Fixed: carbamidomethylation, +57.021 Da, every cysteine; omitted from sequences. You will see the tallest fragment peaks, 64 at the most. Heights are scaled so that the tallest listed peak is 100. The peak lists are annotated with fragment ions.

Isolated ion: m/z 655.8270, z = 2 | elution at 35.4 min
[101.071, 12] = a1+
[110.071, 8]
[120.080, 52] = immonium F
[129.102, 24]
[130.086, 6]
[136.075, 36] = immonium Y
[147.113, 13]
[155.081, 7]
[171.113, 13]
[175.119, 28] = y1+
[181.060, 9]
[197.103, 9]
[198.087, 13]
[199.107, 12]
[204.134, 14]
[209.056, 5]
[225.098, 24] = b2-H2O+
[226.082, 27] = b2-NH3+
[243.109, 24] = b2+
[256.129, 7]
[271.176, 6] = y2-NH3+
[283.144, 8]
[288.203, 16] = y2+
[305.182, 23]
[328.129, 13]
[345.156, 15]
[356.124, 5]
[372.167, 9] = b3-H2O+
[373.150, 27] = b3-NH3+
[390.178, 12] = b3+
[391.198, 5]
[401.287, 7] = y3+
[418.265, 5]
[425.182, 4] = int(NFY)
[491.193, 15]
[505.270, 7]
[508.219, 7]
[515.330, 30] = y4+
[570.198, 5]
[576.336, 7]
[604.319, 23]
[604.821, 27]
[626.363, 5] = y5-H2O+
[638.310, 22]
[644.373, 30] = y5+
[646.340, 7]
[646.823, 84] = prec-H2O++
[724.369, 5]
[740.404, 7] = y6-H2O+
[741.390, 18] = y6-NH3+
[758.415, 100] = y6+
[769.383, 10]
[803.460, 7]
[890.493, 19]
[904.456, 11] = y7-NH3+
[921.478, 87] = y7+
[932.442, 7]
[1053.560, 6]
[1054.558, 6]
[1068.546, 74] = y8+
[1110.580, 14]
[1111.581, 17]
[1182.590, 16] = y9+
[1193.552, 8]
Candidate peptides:
#1 QNFYNENIIR (very strong)
Calculated mass: 1309.6415 Da | Precursor error: -1.6 ppm | Share of listed intensity explained: 63% | Bond coverage: 9 of 9 | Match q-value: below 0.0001

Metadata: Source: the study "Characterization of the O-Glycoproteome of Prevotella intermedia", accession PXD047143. Source species: Prevotella intermedia ATCC 25611 = DSM 20706. Sample conditions: strain: ATCC 25611. Enzyme used for proteolysis: trypsin. The peptides were measured on Orbitrap Fusion Lumos.